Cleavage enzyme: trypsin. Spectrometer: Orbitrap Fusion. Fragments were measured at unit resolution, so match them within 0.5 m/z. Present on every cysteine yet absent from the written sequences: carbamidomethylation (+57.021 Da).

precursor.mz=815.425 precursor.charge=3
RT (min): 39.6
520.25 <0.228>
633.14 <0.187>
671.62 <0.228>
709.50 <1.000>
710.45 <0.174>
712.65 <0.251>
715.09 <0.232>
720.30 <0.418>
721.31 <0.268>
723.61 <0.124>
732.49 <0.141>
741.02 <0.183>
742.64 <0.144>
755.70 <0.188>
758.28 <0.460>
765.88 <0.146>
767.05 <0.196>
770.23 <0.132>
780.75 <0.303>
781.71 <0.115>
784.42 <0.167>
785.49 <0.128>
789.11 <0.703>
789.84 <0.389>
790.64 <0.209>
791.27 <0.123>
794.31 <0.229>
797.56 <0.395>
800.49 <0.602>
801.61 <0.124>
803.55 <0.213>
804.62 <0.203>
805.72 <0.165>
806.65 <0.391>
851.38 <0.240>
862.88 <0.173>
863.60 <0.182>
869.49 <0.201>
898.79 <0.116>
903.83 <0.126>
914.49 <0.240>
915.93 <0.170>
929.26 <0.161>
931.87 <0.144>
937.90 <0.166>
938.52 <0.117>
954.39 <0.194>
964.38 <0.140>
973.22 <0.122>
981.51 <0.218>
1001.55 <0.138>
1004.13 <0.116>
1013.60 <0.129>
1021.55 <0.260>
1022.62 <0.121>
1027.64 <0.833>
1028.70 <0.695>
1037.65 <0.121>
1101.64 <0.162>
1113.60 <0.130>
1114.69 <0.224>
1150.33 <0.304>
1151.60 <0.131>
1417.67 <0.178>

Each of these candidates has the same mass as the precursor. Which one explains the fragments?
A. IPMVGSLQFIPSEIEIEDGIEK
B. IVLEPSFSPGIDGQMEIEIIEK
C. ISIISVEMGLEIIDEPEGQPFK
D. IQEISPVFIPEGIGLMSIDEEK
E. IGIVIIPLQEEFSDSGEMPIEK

Candidate D.

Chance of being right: 99%
Explained peaks: 520.25: y4; 709.50: y13++; 712.65: b13++; 720.30: y6; 741.02: b14++; 765.88: y14++; 797.56: b15++; 851.38: y7; 914.49: b8; 964.38: y8; 1021.55: y9; 1022.62: y9 iso1; 1027.64: b9; 1028.70: b9 iso1; 1037.65: y19++; 1417.67: y13